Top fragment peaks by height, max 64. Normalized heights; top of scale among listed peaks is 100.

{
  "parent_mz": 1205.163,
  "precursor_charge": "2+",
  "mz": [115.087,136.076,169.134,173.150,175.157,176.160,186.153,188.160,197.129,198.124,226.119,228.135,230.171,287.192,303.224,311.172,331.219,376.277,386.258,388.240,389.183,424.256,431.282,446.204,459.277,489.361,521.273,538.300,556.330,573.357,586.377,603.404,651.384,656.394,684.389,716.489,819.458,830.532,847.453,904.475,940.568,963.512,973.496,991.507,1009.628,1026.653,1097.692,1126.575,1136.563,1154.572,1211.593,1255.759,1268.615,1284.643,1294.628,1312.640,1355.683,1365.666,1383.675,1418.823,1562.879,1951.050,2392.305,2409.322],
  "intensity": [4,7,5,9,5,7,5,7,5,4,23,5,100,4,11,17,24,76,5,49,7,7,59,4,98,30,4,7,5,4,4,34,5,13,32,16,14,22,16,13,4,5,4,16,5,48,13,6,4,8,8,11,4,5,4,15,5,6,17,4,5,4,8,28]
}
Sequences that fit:
* [TMT6plex]-TGAPQYGSYGTAPVNLNIK[TMT6plex]: near certain
Modifications: a TMT 6/10/11-plex tag on the N-terminus and a TMT 6/10/11-plex tag on K19
Calculated monoisotopic mass: 2408.3106 Da
Share of listed intensity explained: 93%
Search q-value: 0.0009
Protein match: Pre-mRNA 3'-end-processing factor FIP1 (FIP1L1, Q6UN15)
Residues: 105-123
Taxon: Homo sapiens
Neutral mass: 2408.311 Da
Fragment ions:
- 136.076: imm(Y)
- 169.134: internal PV-CO
- 197.129: internal PV
- 198.124: internal PQ-CO
- 226.119: internal PQ
- 228.135: internal NL
- 230.171: tag ion
- 303.224: a1
- 311.172: internal PVN
- 331.219: b1
- 376.277: y1
- 388.240: b2
- 389.183: internal PQY
- 424.256: internal PVNL
- 431.282: a3
- 446.204: internal PQYG
- 459.277: b3
- 489.361: y2
- 538.300: internal PVNLN
- 556.330: b4
- 586.377: y3-NH3
- 603.404: y3
- 651.384: internal PVNLNI
- 656.394: a5
- 684.389: b5
- 716.489: y4
- 819.458: a6
- 830.532: y5
- 847.453: b6
- 904.475: b7
- 963.512: a8
- 973.496: b8-H2O
- 991.507: b8
- 1009.628: y7-NH3
- 1026.653: y7
- 1097.692: y8
- 1126.575: a9
- 1136.563: b9-H2O
- 1154.572: b9
- 1211.593: b10
- 1255.759: y10
- 1284.643: a11
- 1294.628: b11-H2O
- 1312.640: b11
- 1355.683: a12
- 1365.666: b12-H2O
- 1383.675: b12
- 1418.823: y11
- 1562.879: y13
- 1951.050: y16
- 2409.322: p

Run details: Sample organism: Homo sapiens. Recorded for this sample: strain: iPSC line with NKX2-1 GFP and SFTPC tdTomato reporters; material: iPSC-derived alveolar epithelial type 2 cells; genotype: doxycycline-inducible KRAS G12D in AAVS1; extract: whole proteome; tmt mix: doxycycline vs vehicle. The digestion used trypsin. Mass spectrometer used: Q Exactive HF-X. Where isotope peaks gave a fragment's charge, it was converted to its singly charged m/z.